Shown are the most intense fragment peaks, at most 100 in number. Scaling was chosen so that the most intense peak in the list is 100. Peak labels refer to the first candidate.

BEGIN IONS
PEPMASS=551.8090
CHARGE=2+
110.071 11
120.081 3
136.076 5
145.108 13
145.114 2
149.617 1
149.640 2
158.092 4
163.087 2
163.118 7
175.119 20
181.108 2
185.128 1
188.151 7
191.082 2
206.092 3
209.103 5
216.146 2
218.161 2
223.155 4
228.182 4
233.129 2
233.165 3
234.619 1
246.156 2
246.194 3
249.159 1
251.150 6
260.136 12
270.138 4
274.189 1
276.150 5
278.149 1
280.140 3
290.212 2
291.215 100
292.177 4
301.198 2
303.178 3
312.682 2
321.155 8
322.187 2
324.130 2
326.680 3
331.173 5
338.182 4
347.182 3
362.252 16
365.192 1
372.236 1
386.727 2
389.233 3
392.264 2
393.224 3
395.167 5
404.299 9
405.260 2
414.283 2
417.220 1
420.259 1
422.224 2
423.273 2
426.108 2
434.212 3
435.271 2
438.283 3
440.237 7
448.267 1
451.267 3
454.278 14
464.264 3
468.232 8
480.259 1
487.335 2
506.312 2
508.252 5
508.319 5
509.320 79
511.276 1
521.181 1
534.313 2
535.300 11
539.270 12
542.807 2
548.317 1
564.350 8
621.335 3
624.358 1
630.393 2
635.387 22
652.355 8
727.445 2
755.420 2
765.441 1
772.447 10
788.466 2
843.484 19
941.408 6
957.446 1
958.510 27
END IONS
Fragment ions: 175.12 y1 +R; 338.18 y2 +Y; 451.27 y3 +I; 564.35 y4 +L; 635.39 y5 +A; 772.45 y6 +H; 386.73 y6(2+); 843.48 y7 +A; 260.14 b1 +[iTRAQ4plex]-D; 331.17 b2 +A; 468.23 b3 +H; 539.27 b4 +A; 270.14 b4(2+); 652.36 b5 +L; 326.68 b5(2+); 765.44 b6 +I; 158.09 y1-NH3; 321.16 y2-NH3; 755.42 y6-NH3; 303.18 a2; 440.24 a3; 511.28 a4; 624.36 a5; 542.81 precursor-H2O(2+); 280.14 internal AHA; 322.19 internal HAL; 393.22 internal AHAL; 435.27 internal HALI; 110.07 imm. H; 136.08 imm. Y; 145.11 intact tag
Rank 1: [iTRAQ4plex]-DAHALIYR
Reliability: 0.99
Not ruled out: none in contention
Chemical formula: C47[13C]3H79N14[15N]O13
Theoretical neutral mass: 1101.6053 Da
Error: -1.7 ppm
Intensity explained: 33%
Bonds covered: 7 of 7
Order taken from the database: none

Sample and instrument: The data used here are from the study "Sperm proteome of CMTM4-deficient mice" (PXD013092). The specimen is from Mus musculus. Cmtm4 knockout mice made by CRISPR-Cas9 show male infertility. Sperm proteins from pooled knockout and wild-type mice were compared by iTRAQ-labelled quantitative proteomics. Enzyme used for proteolysis: trypsin. Note that the instrument was Q Exactive.